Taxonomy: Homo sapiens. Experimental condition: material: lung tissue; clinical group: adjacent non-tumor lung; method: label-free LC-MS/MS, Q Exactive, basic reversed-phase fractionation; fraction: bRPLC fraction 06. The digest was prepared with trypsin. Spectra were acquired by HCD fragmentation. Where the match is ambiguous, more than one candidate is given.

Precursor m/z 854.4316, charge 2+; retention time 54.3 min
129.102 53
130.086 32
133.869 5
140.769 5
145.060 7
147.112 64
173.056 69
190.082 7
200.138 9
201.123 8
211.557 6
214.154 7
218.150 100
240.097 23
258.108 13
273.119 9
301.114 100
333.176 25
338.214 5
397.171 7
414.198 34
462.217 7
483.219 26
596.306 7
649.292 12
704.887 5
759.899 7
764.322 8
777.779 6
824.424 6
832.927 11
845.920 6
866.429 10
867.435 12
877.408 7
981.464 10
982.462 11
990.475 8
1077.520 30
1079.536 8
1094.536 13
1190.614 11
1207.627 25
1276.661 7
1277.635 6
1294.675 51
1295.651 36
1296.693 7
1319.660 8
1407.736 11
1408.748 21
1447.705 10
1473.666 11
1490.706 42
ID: [Carbamyl]-EQLSLLDRFTEDAK (confidence 99%)
PTMs: carbamylation on the N-terminus | Monoisotopic mass: 1706.8475 Da | Bond coverage: 11 of 13 | Protein match: Alpha-1-antichymotrypsin (SERPINA3, P01011) | Residues: 145-158 | Organism: Homo sapiens | Order taken from the database: R8-T10
Explained peaks:
y2: 218.150
b2: 301.114
b1: 173.056
y1: 147.112
y1-H2O: 129.102
y11: 1294.675
b12: 1490.706
b3: 414.198
y1-NH3: 130.086
y9-NH3: 1077.520
b4-H2O: 483.219
y3: 333.176
y10: 1207.627
y9: 1094.536
b12-NH3: 1473.666
y8 isotope: 982.462
y10-NH3: 1190.614
y12: 1407.736
y8: 981.464
y7: 866.429
a2: 273.119
y2-H2O: 200.138
y2-NH3: 201.123
y11-H2O: 1276.661
a1: 145.060
y4: 462.217
b3-NH3: 397.171
b5-H2O: 596.306
y13-NH3++: 759.899
precursor-NH3++: 845.920
y11-NH3: 1277.635
b7-H2O: 824.424